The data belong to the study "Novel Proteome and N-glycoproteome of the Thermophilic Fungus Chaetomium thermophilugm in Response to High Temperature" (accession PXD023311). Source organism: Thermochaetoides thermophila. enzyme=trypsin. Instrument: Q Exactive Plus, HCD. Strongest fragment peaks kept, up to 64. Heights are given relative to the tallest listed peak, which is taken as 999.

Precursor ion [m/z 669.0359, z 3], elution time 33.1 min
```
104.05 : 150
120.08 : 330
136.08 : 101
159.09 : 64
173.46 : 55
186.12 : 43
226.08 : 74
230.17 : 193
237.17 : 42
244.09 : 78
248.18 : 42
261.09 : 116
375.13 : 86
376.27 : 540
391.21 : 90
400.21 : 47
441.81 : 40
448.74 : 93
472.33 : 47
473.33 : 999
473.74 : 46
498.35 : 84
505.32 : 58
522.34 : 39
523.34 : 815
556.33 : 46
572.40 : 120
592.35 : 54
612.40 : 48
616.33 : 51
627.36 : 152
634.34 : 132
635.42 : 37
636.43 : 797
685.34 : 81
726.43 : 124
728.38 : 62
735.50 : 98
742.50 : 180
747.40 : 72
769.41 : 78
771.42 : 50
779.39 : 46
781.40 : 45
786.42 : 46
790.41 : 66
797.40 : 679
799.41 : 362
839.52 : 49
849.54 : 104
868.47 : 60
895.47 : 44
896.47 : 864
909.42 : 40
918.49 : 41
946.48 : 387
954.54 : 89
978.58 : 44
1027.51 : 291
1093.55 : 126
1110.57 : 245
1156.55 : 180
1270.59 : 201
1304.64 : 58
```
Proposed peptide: [+229.1629]-PYGSYVMENVLFK[+229.1629]
Est. probability: 99%
Chemical formula: C89[13C]8H147N17[15N]2O24S | Monoisotopic mass: 2004.0796 Da | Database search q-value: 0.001 | Source protein: 2-methylcitrate dehydratase-like protein (CTHT_0013170, G0S1D1)
Fragment assignments:
imm M	104.05
imm F	120.08
imm Y	136.08
int EN-H2O	226.08
cleaved tag	230.17
int EN	244.09
int ME	261.09
int MEN	375.13
y1	376.27
y2	523.34
b4-H2O	616.33
b4	634.34
y3	636.43
y4	735.50
a5	769.41
b5-H2O	779.39
b5	797.40
y5	849.54
a6	868.47
b6	896.47
y6	978.58
b7	1027.51
b8	1156.55
b9	1270.59